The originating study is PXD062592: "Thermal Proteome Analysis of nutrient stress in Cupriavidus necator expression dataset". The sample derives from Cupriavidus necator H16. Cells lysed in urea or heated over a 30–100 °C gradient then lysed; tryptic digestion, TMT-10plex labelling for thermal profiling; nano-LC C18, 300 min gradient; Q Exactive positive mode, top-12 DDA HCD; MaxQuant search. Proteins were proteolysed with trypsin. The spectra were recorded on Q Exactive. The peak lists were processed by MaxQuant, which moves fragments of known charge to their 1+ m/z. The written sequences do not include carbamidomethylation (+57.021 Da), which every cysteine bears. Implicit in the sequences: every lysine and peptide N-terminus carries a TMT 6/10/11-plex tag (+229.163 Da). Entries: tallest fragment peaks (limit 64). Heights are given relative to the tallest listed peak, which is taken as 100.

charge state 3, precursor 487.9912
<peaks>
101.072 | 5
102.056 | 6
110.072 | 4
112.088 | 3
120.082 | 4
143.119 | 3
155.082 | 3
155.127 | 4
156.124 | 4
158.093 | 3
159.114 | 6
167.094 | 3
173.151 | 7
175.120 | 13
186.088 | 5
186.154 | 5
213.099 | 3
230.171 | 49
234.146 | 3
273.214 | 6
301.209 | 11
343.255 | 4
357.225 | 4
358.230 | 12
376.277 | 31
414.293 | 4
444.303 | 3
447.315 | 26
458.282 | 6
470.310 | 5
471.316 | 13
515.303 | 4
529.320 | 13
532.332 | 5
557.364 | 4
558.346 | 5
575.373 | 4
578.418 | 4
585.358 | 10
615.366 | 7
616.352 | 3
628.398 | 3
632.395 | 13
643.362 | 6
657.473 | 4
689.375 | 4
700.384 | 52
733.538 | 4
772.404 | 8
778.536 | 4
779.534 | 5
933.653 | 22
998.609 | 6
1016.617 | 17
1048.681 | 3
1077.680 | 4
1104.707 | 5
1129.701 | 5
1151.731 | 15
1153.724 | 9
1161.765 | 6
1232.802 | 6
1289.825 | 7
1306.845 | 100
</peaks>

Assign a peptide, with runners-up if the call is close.
ALDSIKK (secure, 99%)

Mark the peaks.
376.277 y1, 733.538 y2, 933.653 y4, 1048.681 y5, 1161.765 y6, 301.209 b1, 414.293 b2, 529.320 b3, 616.352 b4, 273.214 a1, 230.171 cleaved tag

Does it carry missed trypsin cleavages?
The chain stayed uncut after K6, which makes 1.

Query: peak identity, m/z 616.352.
Peak m/z 616.352 -> b4: the first 4 residues (ALDS), charge 1+.

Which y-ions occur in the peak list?
y1, y2, y4, y5 and y6.